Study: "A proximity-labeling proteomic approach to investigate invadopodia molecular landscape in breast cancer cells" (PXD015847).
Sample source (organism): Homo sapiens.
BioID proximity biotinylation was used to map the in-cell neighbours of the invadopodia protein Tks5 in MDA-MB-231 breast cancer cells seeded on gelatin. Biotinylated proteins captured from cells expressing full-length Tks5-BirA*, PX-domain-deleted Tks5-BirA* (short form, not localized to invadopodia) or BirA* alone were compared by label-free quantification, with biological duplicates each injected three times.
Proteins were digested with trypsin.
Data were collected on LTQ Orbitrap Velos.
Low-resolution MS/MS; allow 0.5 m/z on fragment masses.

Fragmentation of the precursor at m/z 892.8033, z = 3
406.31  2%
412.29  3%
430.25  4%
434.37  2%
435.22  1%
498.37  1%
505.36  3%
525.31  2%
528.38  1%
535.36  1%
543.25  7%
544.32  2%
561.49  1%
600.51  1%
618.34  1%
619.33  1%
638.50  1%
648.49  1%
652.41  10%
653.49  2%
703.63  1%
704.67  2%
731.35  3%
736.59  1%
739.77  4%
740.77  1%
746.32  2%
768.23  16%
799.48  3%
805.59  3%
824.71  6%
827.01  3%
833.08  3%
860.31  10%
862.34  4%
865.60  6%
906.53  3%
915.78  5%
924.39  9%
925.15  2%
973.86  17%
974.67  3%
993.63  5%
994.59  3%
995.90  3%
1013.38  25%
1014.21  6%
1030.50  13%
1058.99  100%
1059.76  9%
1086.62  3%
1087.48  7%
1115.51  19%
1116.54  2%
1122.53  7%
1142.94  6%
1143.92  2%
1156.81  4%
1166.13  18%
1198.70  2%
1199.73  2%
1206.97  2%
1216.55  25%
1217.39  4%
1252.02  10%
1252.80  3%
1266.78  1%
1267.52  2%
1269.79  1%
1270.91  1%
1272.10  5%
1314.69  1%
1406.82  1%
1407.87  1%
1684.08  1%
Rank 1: (cam)-STTTIGLVQALGAHLYQNVFAC(cam)VR
P(correct): 0.85
Alternatives: none
Modifications: carbamidomethylation on the N-terminus and carbamidomethylation on C22
Error: +1.0 ppm
Backbone bonds with an ion: 17 of 23
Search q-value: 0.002
From protein: C-1-tetrahydrofolate synthase, cytoplasmic (MTHFD1, P11586)
Protein positions: 387-410
Observed mass: 2675.388 Da
Residues the ladder does not order: S1-T2, A13-H14, L15-Y16, N18-V19, C22-V23
Peak assignments: b4-H2O+ (430.25); y3+ (434.37); y4+ (505.36); y5+ (652.41); y5+ 13C (653.49); b14++ (704.67); y12++ (739.77); y13++ (768.23); y14++ (824.71); y15++ (860.31); y7+ (865.60); b17++ (906.53); y16++ (924.39); y17++ (973.86); y8+ (993.63); y8+ 13C (994.59); b19++ (1013.38); y18++ (1030.50); y19++ (1058.99); b20++ (1086.62); y20++ (1115.51); b21++ (1122.53); b11+ (1142.94); b11+ 13C (1143.92); y22++ (1216.55); b23++ (1252.02)